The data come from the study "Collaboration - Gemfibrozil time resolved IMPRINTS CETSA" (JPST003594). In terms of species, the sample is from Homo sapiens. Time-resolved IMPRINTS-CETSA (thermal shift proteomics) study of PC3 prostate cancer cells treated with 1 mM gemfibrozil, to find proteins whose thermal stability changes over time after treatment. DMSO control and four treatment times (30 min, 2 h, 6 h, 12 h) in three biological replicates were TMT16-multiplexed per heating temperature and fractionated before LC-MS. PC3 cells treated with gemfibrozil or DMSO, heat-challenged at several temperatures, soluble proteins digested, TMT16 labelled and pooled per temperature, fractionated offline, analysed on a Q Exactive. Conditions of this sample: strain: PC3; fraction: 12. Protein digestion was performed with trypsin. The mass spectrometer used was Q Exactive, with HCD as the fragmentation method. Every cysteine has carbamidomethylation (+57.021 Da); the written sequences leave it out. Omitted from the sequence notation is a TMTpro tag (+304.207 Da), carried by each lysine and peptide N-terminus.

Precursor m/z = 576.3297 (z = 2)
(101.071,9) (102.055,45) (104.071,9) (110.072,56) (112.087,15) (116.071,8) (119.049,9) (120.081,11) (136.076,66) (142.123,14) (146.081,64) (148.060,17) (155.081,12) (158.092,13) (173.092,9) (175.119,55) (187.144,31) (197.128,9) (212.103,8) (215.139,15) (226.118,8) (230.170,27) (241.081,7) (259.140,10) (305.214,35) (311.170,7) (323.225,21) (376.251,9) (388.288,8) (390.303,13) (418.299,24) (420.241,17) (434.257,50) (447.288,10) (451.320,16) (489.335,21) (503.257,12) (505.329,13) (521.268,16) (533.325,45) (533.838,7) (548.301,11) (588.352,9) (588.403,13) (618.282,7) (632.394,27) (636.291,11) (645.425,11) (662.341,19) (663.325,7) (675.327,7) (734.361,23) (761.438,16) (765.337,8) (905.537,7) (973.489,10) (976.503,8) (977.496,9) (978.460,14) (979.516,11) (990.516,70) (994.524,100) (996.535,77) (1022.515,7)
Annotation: {"112.09": "imm(R-NH3)", "158.09": "y1-NH3", "175.12": "y1", "259.14": "y2-NH3", "305.21": "cleaved tag", "390.30": "a1", "418.30": "b1", "489.34": "b2", "588.40": "b3", "645.43": "b4", "663.33": "y6", "734.36": "y7"}
Suggested sequence: IAVGCATR
Conf.: 65%
Other candidates: anything else (prob. 35%)
Observed mass: 1150.645 Da